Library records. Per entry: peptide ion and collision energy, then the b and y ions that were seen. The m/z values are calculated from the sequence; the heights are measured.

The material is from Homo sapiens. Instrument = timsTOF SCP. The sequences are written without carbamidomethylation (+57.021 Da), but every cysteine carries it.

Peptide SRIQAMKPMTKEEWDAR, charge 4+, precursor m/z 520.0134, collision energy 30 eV
246.156 <541> (y2)
357.224 <354> (b3)
361.183 <586> (y3)
485.283 <77> (b4)
517.749 <999> (y8 2+)
547.262 <548> (y4)
556.320 <580> (b5)
631.795 <831> (y10 2+)
676.305 <728> (y5)
687.361 <535> (b6)
695.843 <760> (y11 2+)
701.371 <303> (b12 2+)
805.348 <387> (y6)
815.456 <432> (b7)
933.442 <580> (y7)
1034.490 <516> (y8)
1165.531 <245> (y9)

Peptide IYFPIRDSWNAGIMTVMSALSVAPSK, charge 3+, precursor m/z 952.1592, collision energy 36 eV
277.155 <388> (b2)
331.198 <999> (y3)
402.235 <236> (y4)
453.248 <497> (b7 2+)
588.335 <539> (y6)
661.346 <412> (y13 2+)
701.419 <339> (y7)
772.456 <914> (y8)
859.488 <406> (y9)
883.440 <520> (b15 2+)
975.495 <854> (y19 2+)
990.529 <436> (y10)
1089.597 <291> (y11)

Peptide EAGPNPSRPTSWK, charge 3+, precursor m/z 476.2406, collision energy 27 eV
431.233 <604> (y7 2+)
479.759 <999> (y8 2+)
536.780 <424> (y9 2+)
585.307 <400> (y10 2+)
613.817 <678> (y11 2+)
618.325 <366> (y5)
649.336 <288> (y12 2+)
861.458 <458> (y7)
958.510 <244> (y8)
1072.553 <58> (y9)

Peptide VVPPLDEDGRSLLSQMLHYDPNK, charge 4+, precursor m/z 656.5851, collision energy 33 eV
358.208 <656> (y3)
473.235 <999> (y4)
673.332 <94> (y11 2+)
773.358 <874> (y6)
869.446 <367> (b16 2+)
879.951 <640> (y15 2+)

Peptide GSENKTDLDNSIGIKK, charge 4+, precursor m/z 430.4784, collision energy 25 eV
275.208 <285> (y2)
437.753 <660> (y8 2+)
445.313 <618> (y4)
494.295 <793> (y9 2+)
558.397 <321> (y5)
645.429 <357> (y6)
723.402 <999> (y13 2+)
874.499 <61> (y8)

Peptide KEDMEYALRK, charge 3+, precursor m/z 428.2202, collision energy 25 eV
325.703 <727> (y5 2+)
373.172 <369> (b3)
416.298 <538> (y3)
455.744 <934> (y7 2+)
487.335 <711> (y4)
504.212 <602> (b4)
513.258 <690> (y8 2+)
577.779 <695> (y9 2+)
633.255 <999> (b5)
650.398 <337> (y5)
779.441 <429> (y6)
796.318 <434> (b6)
910.482 <310> (y7)

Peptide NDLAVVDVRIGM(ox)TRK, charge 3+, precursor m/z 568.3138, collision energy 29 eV
230.077 <254> (b2)
303.214 <179> (y2)
343.161 <335> (b3)
414.198 <185> (b4)
488.790 <704> (y8 2+)
513.267 <511> (b5)
546.303 <225> (y9 2+)
551.297 <182> (y4)
595.837 <855> (y10 2+)
612.335 <124> (b6)
645.372 <416> (y11 2+)
680.890 <999> (y12 2+)
721.403 <136> (y6)
737.432 <522> (y13 2+)
794.946 <352> (y14 2+)

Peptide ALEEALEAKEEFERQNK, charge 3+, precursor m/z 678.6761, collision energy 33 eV
314.171 <844> (b3)
389.214 <541> (y3)
443.214 <619> (b4)
514.251 <741> (b5)
604.307 <851> (y9 2+)
639.826 <960> (y10 2+)
674.358 <535> (y5)
704.347 <651> (y11 2+)
760.889 <303> (y12 2+)
796.407 <999> (y13 2+)
821.426 <58> (y6)
860.929 <896> (y14 2+)
925.450 <967> (y15 2+)
950.469 <419> (y7)
1079.512 <71> (y8)
1084.552 <464> (b10)

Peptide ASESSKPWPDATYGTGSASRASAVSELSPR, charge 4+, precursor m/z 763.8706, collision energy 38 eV
375.151 <443> (b4)
472.288 <459> (y4)
590.278 <286> (b6)
629.291 <561> (b12 2+)
630.339 <330> (y12 2+)
688.362 <475> (y6)
737.884 <519> (y15 2+)
788.408 <416> (y16 2+)
816.919 <999> (y17 2+)
873.410 <421> (b8)
945.500 <200> (y9)
948.974 <475> (y19 2+)
1090.533 <232> (y22 2+)

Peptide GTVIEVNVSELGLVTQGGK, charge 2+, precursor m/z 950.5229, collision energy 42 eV
258.145 <716> (b3)
371.229 <658> (b4)
389.214 <949> (y4)
490.262 <533> (y5)
500.271 <774> (b5)
589.330 <841> (y6)
599.340 <599> (b6)
702.414 <599> (y7)
713.383 <624> (b7)
759.436 <641> (y8)
812.451 <999> (b8)
872.520 <616> (y9)
1001.563 <608> (y10)
1088.595 <475> (y11)
1187.663 <674> (y12)
1301.706 <233> (y13)
1400.774 <549> (y14)